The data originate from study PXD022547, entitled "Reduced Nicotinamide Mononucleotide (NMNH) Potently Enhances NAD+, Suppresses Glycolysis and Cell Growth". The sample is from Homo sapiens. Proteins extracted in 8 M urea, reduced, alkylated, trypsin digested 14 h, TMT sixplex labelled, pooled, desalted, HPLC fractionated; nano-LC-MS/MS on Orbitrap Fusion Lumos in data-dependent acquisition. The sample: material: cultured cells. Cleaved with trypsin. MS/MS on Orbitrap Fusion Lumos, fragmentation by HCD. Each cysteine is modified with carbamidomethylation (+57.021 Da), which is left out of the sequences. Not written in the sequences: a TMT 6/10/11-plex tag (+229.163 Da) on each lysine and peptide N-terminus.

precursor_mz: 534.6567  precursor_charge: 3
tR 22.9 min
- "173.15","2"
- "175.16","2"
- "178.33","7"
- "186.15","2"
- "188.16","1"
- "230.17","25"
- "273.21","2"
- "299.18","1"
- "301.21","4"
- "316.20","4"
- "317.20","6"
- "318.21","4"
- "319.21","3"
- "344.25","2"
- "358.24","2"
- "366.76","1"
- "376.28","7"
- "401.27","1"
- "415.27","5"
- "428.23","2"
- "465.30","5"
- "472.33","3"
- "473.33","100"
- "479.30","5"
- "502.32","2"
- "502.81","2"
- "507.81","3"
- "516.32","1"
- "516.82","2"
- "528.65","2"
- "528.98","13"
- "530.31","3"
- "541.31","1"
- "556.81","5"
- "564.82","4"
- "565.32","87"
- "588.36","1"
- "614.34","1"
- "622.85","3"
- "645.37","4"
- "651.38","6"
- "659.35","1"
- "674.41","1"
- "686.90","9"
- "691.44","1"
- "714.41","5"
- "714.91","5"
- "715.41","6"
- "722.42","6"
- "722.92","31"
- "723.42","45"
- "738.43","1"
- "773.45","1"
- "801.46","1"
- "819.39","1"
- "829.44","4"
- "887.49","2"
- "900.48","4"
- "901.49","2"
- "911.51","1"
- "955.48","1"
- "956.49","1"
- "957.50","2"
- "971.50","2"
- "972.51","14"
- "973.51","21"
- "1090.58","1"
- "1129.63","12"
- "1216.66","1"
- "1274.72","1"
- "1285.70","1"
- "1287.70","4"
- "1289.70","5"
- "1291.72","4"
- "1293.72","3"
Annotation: y2 473.33; b7++ 565.32; whole tag 230.17; p-NH3+++ 528.98; b7 1129.63; y1 376.28; y8++ 651.38; b7-NH3++ 556.81; b4++ 415.27; b5++ 479.30; y4 645.37; b1 301.21; b6++ 507.81; a1 273.21; b3++ 358.24; y6 887.49; p-H2O+++ 528.65; y3 588.36; y5 773.45
Possible sequences:
- AGKNQGDPK: 0.99
Mods: only the fixed ones
Precursor mass error: -1.4 ppm
Backbone bonds with an ion: 7 of 8
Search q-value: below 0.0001
Source protein: Nucleolin (NCL, P19338)
Protein positions: 7-15
Measured neutral mass: 1600.948 Da